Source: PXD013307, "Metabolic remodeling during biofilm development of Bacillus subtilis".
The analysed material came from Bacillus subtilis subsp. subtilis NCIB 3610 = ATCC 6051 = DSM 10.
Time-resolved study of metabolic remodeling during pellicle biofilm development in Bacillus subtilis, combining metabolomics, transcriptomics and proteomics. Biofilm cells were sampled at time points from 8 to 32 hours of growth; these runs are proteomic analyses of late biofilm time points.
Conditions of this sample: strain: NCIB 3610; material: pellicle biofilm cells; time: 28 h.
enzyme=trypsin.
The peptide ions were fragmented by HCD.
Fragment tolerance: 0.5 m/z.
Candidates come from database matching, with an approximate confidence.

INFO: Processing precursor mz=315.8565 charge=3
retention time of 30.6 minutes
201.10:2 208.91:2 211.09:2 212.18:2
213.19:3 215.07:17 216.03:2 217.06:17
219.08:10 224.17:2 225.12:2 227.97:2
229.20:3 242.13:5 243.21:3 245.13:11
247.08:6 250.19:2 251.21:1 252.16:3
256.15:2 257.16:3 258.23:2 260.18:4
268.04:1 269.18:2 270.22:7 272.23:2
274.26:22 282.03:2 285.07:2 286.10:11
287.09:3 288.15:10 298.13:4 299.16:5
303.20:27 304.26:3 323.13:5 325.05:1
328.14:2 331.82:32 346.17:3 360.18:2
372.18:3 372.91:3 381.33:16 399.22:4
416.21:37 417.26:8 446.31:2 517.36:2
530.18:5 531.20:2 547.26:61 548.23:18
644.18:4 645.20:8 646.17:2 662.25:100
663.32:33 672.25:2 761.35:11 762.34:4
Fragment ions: 303.20 = y2 +KR; 416.21 = y3 +I; 547.26 = y4 +M; 274.26 = y4²⁺; 662.25 = y5 +D; 331.82 = y5²⁺; 761.35 = y6 +V; 381.33 = y6²⁺; 530.18 = b5; 286.10 = y2-NH3; 417.26 = y3+i; 531.20 = b5+i; 548.23 = y4+i; 663.32 = y5+i; 762.34 = y6+i
Match: AIVDMIKR (prob. 0.99)
PTMs: none
Formula: C41H76N12O11S
Mass error: -0.1 ppm
Matched intensity: 67%
Bonds covered: 5 of 7
Source protein: Transcriptional regulatory protein YvrH (yvrH, P94504)
Protein's organism: Bacillus subtilis
Residues whose order the peaks leave open: A1-I2, K7-R8